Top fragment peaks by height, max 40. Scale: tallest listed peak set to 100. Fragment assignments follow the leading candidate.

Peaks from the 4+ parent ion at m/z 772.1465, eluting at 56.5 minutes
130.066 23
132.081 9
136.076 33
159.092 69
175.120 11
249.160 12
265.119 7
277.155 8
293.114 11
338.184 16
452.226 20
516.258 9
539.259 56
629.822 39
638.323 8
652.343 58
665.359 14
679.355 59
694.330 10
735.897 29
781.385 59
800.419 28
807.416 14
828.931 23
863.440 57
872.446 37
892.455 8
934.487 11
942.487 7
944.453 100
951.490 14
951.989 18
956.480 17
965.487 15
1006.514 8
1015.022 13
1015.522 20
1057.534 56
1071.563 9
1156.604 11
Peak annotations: y1 +R (175.120), y2 +Y (338.184), y3 +N (452.226), y4 +S (539.259), y5 +L (652.343), y6 +E (781.385), y7 +Y (944.453), y8 +L (1057.534), y9 +V (1156.604), b5 (694.330), b6 +I (807.416), b8 2+ +HS (516.258), b10 2+ +LN (629.822), b11 2+ +V (679.355), b12 2+ +L (735.897), b13 2+ +E (800.419), b14 2+ +G (828.931), b15 2+ +S (872.446), b16 2+ +W (965.487), b17 2+ +V (1015.022), b18 2+ +L (1071.563), b15-H2O 2+ (863.440), b16-H2O 2+ (956.480), b17-NH3 2+ (1006.514), int. LY-CO (249.160), int. YE-CO (265.119), int. LY (277.155), int. YE (293.114), imm Y (136.076), imm W (159.092), b17 2+ 13C (1015.522)
ID: FRFNEIHSLNVLEGSWVLYELSNYR
Confidence: 99%
Competing matches: none
Modified residues: none
Formula: C143H209N37O40
Calculated monoisotopic mass: 3084.5458 Da
Matched intensity: 89%
Cleavages seen: 18 of 24
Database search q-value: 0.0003
Protein: Gamma-crystallin D (CRYGD, P07320)
Precursor neutral mass: 3084.557 Da
Order taken from the database: F1-E5, H7-S8, L9-N10

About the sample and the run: Sample organism: Homo sapiens. Recorded for this sample: material: lens fiber cells; extract: urea-insoluble fraction; lens region: outer nucleus. Protein cleavage by trypsin. Fragmentation: HCD; instrument: Q Exactive.